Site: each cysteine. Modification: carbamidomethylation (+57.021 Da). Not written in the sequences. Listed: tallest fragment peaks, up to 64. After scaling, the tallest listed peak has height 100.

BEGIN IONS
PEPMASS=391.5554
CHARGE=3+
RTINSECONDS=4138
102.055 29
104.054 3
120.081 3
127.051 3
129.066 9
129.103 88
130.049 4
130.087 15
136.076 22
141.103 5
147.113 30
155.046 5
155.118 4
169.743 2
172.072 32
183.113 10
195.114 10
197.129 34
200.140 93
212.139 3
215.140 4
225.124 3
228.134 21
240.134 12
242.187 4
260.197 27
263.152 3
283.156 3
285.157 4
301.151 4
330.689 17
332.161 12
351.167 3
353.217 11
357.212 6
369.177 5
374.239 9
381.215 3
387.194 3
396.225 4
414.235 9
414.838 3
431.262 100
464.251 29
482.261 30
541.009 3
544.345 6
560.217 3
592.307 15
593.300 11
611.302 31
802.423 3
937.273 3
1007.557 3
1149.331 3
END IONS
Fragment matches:
147.113 y1
260.197 y2
374.239 y3
431.262 y4
544.345 y5
802.423 y7
129.103 y1-H2O
130.087 y1-NH3
242.187 y2-H2O
357.212 y3-NH3
414.235 y4-NH3
225.124 b2-H2O
353.217 b3-H2O
482.261 b4-H2O
611.302 b5-H2O
102.055 a1
215.140 a2
285.157 internal IGN
Rank 1: EIKEEIGNLK
Probability: 99%
PTMs: none
Chemical formula: C51H89N13O18
Theoretical neutral mass: 1171.6449 Da
Precursor mass error: -0.4 ppm
Share of listed intensity explained: 50%
Bonds covered: 6 of 9
Taxon: Homo sapiens
Stretches of unproven order: E1-K3

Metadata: Species sampled: Homo sapiens. Sample conditions: material: cultured cells; method: SILAC triplex (light, medium, heavy), Q Exactive HCD DDA; mixed cell types: embryonic stem cells, embryonic stem cell-derived MSC, bone marrow-derived MSC; extract: chromatin-bound protein fraction; fraction: 2. The proteins were cleaved with trypsin. Fragmentation method: HCD.